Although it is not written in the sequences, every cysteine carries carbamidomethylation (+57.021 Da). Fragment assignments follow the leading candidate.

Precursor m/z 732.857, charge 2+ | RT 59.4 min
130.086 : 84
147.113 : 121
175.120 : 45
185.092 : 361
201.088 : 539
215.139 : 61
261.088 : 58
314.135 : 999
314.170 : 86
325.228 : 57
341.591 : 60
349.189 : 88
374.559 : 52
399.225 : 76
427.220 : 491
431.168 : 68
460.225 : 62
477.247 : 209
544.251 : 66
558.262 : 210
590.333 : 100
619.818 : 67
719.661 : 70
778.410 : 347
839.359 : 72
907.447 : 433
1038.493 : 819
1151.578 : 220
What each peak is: 130.09 -> y_1-17 | 147.11 -> y_1 | 185.09 -> b_2 | 201.09 -> int AE | 261.09 -> int ME | 314.14 -> b_3 | 314.17 -> int AEI | 349.19 -> y_3 | 399.23 -> a_4 | 427.22 -> b_4 | 460.23 -> y_4-17 | 477.25 -> y_4 | 558.26 -> b_5 | 590.33 -> y_5 | 778.41 -> y_7 | 907.45 -> y_8 | 1038.49 -> y_9 | 1151.58 -> y_10
Assignment: [Acetyl]-AAEIMETSIQAMK
Estimated confidence: 99%
Calculated mass: 1463.7000 Da
Explained intensity: 90%
Source protein: Thyroid peroxidase (TPO, P07202)
Precursor neutral mass: 1463.699 Da
Order not fixed by the main ion series: A1-A2, T7-S8, A11-M12

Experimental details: The material is from Homo sapiens. The proteins were cleaved with trypsin. The fragments were produced by HCD.